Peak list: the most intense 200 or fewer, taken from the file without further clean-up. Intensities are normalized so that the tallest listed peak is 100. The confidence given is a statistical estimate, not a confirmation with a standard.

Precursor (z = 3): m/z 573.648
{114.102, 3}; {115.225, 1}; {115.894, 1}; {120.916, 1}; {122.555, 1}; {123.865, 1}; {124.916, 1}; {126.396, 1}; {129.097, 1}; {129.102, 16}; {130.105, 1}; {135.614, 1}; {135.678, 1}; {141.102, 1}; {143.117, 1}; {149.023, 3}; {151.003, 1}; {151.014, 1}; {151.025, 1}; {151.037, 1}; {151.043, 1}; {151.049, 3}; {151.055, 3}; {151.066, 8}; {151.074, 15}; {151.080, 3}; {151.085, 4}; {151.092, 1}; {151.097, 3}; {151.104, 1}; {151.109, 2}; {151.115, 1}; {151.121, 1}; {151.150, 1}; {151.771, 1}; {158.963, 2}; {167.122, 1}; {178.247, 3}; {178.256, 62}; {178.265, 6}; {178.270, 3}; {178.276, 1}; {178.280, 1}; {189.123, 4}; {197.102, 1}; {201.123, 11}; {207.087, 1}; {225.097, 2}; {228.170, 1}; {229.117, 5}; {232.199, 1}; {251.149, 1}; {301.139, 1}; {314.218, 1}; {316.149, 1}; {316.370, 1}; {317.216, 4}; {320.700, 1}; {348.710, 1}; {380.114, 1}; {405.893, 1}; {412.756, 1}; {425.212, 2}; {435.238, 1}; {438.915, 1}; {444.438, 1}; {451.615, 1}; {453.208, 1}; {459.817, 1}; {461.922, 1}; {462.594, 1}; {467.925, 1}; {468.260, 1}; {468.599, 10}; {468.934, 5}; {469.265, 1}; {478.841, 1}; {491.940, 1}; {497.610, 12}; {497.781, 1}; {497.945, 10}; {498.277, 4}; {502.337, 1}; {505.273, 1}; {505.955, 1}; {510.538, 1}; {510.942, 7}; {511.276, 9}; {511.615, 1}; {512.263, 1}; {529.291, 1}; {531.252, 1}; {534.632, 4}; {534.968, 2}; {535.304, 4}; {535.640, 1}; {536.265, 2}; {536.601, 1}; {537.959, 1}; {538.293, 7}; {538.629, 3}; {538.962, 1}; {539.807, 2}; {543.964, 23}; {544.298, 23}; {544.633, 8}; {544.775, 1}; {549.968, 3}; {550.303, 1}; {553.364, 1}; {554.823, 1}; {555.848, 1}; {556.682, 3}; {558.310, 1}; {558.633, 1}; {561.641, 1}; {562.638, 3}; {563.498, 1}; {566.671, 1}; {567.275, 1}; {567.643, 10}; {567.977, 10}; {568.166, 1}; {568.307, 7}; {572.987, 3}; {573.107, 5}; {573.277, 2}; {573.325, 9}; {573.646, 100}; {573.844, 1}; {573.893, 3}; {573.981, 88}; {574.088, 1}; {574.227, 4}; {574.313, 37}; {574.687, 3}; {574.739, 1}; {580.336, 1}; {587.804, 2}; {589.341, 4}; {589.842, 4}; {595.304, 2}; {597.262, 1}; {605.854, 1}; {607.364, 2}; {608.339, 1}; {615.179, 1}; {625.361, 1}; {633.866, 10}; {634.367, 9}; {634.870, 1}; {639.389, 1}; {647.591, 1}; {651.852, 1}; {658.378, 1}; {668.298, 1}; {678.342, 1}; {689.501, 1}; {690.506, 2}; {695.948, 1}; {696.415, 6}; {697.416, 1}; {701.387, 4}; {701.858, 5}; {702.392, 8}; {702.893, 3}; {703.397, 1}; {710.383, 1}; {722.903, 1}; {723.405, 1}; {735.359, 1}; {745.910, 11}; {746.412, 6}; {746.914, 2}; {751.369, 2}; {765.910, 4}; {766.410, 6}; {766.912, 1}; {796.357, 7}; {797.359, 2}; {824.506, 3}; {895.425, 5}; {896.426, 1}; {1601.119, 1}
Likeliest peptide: DLSHGSAQVKGHGKKVA
Assignment confidence: firm, 99%
Modified residues: none
Molecular formula: C73H123N25O23
Monoisotopic mass: 1717.9224 Da
Share of listed intensity explained: 54%
Cleavages seen: 13 of 16
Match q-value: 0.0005
Protein match: Hemoglobin subunit alpha (HBA1, P69905)
Measured neutral mass: 1717.922 Da
Residues whose order the peaks leave open: G5-S6, G13-K14, V16-A17
Peak identities:
189.12,y2
201.12,a2
229.12,b2
314.22,int(GKK)
316.15,b3
317.22,y3
348.71,y7²⁺
412.76,y8²⁺
425.21,a4
453.21,b4
468.60,y14³⁺
468.93,y14³⁺ M+1
469.27,y14³⁺ M+2
497.61,y15³⁺
497.95,y15³⁺ M+1
498.28,y15³⁺ M+2
502.34,y5
512.26,b10²⁺
535.30,y16³⁺
535.64,y16³⁺ M+1
567.64,precursor-H2O³⁺
567.98,precursor-H2O³⁺ M+1
568.31,precursor-H2O³⁺ M+2
573.65,precursor³⁺
573.98,precursor³⁺ M+1
574.31,precursor³⁺ M+2
597.26,b6
633.87,y13²⁺
634.37,y13²⁺ M+1
634.87,y13²⁺ M+2
639.39,y6
668.30,b7
696.42,y7
697.42,y7 M+1
701.86,b14²⁺
702.39,y14²⁺
702.89,y14²⁺ M+1
703.40,y14²⁺ M+2
745.91,y15²⁺
746.41,y15²⁺ M+1
746.91,y15²⁺ M+2
765.91,b15²⁺
766.41,b15²⁺ M+1
766.91,b15²⁺ M+2
796.36,b8
797.36,b8 M+1
824.51,y8
895.43,b9
896.43,b9 M+1

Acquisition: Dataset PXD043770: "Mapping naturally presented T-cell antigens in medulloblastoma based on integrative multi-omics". The sample is from Homo sapiens. Sample details: material: brain tumor tissue; clinical group: medulloblastoma; extract: HLA class II immunoprecipitation (Tü39 and L243). No protease was used to prepare these peptides. Peptides were fragmented with HCD and the spectra were recorded on Orbitrap Fusion Lumos.